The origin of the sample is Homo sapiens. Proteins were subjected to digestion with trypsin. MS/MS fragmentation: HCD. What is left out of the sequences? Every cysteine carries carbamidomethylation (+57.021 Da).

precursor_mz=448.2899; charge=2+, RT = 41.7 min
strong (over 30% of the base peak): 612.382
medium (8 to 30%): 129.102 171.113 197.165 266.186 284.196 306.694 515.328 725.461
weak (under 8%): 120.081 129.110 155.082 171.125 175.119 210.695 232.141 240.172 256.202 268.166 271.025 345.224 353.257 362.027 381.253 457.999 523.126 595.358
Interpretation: [+42.0106]-KLPGIIGR
Est. probability: 99%
Calculated monoisotopic mass: 894.5651 Da
Precursor mass error: +0.2 ppm
Intensity explained: 84%
Cleavages seen: 6 of 7
Taxon: Homo sapiens
Ion assignments: 155.082 internal PG | 171.113 b1+ | 175.119 y1+ | 232.141 y2+ | 256.202 a2+ | 266.186 b2-H2O+ | 268.166 internal LPG | 284.196 b2+ | 306.694 y6++ | 345.224 y3+ | 353.257 a3+ | 381.253 b3+ | 515.328 y5+ | 595.358 y6-NH3+ | 612.382 y6+ | 725.461 y7+